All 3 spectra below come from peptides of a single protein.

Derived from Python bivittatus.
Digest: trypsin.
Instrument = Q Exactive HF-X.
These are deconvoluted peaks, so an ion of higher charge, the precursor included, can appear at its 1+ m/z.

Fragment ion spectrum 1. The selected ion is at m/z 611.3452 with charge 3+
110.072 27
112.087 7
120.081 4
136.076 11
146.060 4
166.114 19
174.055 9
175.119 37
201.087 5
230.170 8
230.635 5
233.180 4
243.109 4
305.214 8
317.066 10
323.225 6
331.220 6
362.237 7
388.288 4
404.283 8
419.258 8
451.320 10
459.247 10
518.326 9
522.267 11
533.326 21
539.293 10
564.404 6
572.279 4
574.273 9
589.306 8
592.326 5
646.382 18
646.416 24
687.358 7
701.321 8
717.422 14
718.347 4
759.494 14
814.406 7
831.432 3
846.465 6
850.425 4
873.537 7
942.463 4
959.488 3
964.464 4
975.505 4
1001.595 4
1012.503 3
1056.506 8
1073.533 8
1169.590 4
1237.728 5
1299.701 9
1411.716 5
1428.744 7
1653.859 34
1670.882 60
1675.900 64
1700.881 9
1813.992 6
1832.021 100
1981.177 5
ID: [TMTpro]-VELLNQLEEERR (0.99)
Assigned peaks:
* 112.087 = imm. R-NH3
* 166.114 = y2++
* 175.119 = y1
* 230.635 = y3++
* 305.214 = cleaved tag
* 331.220 = y2
* 404.283 = b1
* 533.326 = b2
* 572.279 = y4-NH3
* 589.306 = y4
* 646.416 = b3
* 701.321 = y5-NH3
* 718.347 = y5
* 759.494 = b4
* 814.406 = y6-NH3
* 831.432 = y6
* 873.537 = b5
* 942.463 = y7-NH3
* 959.488 = y7
* 1001.595 = b6
* 1056.506 = y8-NH3
* 1073.533 = y8
* 1169.590 = y9-NH3
* 1299.701 = y10
* 1411.716 = y11-NH3
* 1428.744 = y11
* 1832.021 = prec

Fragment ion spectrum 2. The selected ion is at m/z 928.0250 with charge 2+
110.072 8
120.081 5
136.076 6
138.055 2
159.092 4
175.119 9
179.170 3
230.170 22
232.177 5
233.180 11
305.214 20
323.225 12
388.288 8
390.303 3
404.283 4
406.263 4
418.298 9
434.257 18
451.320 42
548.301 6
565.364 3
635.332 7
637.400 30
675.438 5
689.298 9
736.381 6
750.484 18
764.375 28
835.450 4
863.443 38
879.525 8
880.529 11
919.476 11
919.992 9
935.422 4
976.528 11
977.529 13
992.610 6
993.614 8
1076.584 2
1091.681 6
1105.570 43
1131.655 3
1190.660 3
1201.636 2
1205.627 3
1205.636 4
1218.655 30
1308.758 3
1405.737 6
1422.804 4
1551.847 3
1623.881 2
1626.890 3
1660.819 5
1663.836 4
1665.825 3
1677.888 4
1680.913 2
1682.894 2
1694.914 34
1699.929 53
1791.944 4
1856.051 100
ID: [TMTpro]-ENSEVIELWK[TMTpro] (0.99)
Assigned peaks:
* 159.092 = imm. W
* 305.214 = cleaved tag
* 406.263 = a1
* 434.257 = b1
* 451.320 = y1
* 548.301 = b2
* 635.332 = b3
* 637.400 = y2
* 736.381 = a4
* 750.484 = y3
* 764.375 = b4
* 835.450 = a5
* 863.443 = b5
* 879.525 = y4
* 976.528 = b6
* 992.610 = y5
* 1091.681 = y6
* 1105.570 = b7
* 1190.660 = a8
* 1201.636 = b8-NH3
* 1218.655 = b8

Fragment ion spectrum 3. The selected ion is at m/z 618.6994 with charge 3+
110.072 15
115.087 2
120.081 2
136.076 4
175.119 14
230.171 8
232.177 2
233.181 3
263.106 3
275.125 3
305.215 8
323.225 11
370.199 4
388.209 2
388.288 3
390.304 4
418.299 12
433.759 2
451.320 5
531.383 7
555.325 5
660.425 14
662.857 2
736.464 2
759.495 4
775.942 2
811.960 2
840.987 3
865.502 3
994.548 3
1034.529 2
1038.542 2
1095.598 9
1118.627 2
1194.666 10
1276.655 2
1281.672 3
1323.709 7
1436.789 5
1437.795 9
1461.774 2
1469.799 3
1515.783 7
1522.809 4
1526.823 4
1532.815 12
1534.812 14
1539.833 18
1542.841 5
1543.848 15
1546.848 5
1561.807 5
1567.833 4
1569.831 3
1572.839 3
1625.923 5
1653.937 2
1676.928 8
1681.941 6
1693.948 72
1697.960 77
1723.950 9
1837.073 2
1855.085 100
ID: [TMTpro]-LLEVTEEK[TMTpro]ER (0.99)
Assigned peaks:
* 175.119 = y1
* 305.215 = cleaved tag
* 390.304 = a1
* 418.299 = b1
* 531.383 = b2
* 660.425 = b3
* 736.464 = y3
* 759.495 = b4
* 865.502 = y4
* 994.548 = y5
* 1095.598 = y6
* 1118.627 = b7
* 1194.666 = y7
* 1323.709 = y8
* 1436.789 = y9
* 1437.795 = y9 M+1

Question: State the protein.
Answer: CAP-Gly domain-containing linker protein 1 isoform X1 (CLIP1, A0A9F5INY3).